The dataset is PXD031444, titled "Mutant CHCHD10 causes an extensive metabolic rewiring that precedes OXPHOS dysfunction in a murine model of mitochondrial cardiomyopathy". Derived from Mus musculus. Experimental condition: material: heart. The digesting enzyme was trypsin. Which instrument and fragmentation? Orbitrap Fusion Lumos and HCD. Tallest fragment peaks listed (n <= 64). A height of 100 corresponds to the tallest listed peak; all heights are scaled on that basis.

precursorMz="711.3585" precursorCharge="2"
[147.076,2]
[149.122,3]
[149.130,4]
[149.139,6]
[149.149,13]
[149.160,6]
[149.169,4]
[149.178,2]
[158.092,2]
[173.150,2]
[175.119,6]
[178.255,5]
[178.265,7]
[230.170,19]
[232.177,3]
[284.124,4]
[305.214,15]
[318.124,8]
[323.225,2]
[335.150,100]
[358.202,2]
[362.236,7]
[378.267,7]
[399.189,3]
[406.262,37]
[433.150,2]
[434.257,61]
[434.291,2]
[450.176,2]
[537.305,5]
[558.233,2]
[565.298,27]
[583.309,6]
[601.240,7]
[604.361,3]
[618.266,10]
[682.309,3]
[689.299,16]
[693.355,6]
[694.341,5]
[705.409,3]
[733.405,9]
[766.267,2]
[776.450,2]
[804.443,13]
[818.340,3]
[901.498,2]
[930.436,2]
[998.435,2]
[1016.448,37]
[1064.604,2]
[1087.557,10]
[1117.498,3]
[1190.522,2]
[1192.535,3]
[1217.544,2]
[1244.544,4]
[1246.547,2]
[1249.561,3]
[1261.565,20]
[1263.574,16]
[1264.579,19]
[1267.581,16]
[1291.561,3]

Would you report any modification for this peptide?
Yes, modified as follows: a TMTpro tag on the N-terminus and carbamidomethylation on C9.

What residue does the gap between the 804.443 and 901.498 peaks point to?
Between the peaks lies a gap of 97.055, matching proline (P), for which the residue mass is 97.053.

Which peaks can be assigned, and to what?
175.119 is y1 +R | 335.150 is y2 +C[Carbamidomethyl] | 450.176 is y3 +D | 618.266 is y5 +PA | 689.299 is y6 +A | 818.340 is y7 +E | 1016.448 is y9 +PT | 406.262 is b1 +[TMTpro]-T | 604.361 is b3 +PT | 733.405 is b4 +E | 804.443 is b5 +A | 901.498 is b6 +P | 1087.557 is b8 +AD | 158.092 is y1-NH3 | 318.124 is y2-NH3 | 433.150 is y3-NH3 | 601.240 is y5-NH3 | 998.435 is y9-H2O | 378.267 is a1 | 705.409 is a4 | 776.450 is a5 | 284.124 is internal PAD | 399.189 is internal PTEA | 305.214 is whole tag

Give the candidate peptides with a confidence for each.
[TMTpro]-TPTEAPADC[Carbamidomethyl]R 99%

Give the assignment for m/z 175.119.
Identity of m/z 175.119: y1 - the last residue (R), charge 1+.

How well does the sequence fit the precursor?
A theoretical m/z of 711.3543 puts the error at +5.9 ppm.

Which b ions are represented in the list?
b1, b3, b4, b5, b6 and b8.

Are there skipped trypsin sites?
No missed sites.